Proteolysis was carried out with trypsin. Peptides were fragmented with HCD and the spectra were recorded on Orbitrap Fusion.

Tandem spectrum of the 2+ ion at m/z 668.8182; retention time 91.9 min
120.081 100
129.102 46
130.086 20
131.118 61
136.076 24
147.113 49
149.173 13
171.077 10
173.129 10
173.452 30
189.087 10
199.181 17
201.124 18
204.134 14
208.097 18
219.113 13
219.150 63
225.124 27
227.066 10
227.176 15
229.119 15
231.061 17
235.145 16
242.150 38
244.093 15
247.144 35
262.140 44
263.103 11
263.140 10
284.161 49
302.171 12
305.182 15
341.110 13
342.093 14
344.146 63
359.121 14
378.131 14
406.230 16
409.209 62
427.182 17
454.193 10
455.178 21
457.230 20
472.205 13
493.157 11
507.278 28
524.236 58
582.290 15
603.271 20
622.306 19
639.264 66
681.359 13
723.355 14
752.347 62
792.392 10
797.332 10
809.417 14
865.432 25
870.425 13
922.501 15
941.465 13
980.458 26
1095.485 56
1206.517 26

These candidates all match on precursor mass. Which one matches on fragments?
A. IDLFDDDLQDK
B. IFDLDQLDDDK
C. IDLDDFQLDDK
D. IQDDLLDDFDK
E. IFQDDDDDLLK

Answer: D
For the b and y ions, the match counts are 3 for A, 2 for B, 4 for C, 11 for D and 2 for E.

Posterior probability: 99%
Fragment matches:
  120.081 immonium F
  129.102 y1-H2O
  130.086 y1-NH3
  147.113 y1
  199.181 internal-LL-CO
  201.124 internal-DL-CO
  225.124 b2-NH3
  227.176 internal-LL
  229.119 internal-DL
  231.061 internal-DD
  242.150 b2
  244.093 internal-QD
  262.140 y2
  263.103 internal-DF
  344.146 internal-DDL
  359.121 internal-QDD
  378.131 internal-DDF
  409.209 y3
  454.193 b4-H2O
  455.178 b4-NH3
  457.230 internal-DDLL
  472.205 b4
  493.157 internal-DDFD
  524.236 y4
  603.271 y10-H2O²⁺
  639.264 y5
  752.347 y6
  865.432 y7
  980.458 y8
  1095.485 y9
  1206.517 y10-NH3